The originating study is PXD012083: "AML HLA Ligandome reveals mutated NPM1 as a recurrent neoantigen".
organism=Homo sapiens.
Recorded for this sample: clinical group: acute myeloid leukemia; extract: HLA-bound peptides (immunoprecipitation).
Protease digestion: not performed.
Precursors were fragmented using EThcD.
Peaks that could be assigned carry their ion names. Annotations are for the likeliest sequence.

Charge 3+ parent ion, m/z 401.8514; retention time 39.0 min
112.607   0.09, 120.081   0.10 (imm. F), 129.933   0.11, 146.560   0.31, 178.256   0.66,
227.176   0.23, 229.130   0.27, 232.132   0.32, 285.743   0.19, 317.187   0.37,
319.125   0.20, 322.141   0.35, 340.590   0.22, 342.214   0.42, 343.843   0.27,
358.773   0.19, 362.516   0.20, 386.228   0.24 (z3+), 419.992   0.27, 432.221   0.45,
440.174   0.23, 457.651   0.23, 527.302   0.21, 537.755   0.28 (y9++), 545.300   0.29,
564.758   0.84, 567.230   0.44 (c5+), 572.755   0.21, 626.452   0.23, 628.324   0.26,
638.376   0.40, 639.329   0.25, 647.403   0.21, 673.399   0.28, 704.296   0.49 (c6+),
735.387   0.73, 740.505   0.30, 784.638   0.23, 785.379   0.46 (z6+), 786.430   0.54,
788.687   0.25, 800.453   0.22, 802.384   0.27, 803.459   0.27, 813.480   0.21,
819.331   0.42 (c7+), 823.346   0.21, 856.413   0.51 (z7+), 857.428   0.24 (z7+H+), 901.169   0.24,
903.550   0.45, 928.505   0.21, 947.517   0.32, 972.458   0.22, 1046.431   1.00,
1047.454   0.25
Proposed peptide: ESDAFHDNLR
Conf.: firm
Elemental formula: C50H74N16O19
Calculated mass: 1202.5316 Da
Error: +0.6 ppm
Explained intensity: 18%
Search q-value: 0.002
Measured neutral mass: 1202.532 Da
Order not fixed by the main ion series: S2-D3, N8-R10